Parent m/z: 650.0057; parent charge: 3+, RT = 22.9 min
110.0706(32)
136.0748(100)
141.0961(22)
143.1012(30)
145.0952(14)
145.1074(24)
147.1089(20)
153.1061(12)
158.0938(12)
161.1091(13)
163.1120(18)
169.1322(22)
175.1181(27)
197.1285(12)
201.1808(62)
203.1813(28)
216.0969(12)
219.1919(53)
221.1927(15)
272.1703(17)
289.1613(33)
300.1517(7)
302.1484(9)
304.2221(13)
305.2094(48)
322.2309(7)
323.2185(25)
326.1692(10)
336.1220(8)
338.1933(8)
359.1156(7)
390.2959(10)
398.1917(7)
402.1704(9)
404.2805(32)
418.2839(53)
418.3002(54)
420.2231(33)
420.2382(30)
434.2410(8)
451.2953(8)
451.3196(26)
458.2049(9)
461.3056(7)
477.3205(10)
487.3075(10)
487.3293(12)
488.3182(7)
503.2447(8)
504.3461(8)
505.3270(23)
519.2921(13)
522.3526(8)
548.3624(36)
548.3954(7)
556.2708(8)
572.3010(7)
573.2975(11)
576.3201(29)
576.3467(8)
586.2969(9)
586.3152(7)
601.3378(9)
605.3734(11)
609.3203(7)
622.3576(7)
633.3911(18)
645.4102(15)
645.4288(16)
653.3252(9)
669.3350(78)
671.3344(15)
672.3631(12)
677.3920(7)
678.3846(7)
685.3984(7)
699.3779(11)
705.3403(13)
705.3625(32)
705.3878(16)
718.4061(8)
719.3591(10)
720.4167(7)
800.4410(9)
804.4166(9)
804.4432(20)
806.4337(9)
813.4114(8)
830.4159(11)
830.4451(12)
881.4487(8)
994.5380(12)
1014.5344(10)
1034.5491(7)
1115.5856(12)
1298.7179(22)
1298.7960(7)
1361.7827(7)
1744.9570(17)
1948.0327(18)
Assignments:
y1-NH3+ 158.09
y1+ 175.12
y2+ 272.17
a1+ 390.30
b1+ 418.30
y5+ 586.30
b3+ 645.43
y6+ 699.38
y7+ 830.42
p+ 1948.03
Ranked matches:
#1 (+304.21)-LINPQTM(+15.99)MLGQEPR - high
#2 (+304.21)-LINPQTMM(+15.99)LGQEPR - very low
Too few site-determining ions to place the modification firmly.
Monoisotopic mass: 1947.0225 Da; Intensity explained: 11%; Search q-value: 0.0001; Observed mass: 1946.995 Da; Order taken from the database: I2-N3, P4-M7, G10-E12

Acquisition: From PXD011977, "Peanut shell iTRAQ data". Organism of origin: Arachis hypogaea. The sample was digested using trypsin. The measurements were made on TripleTOF 5600.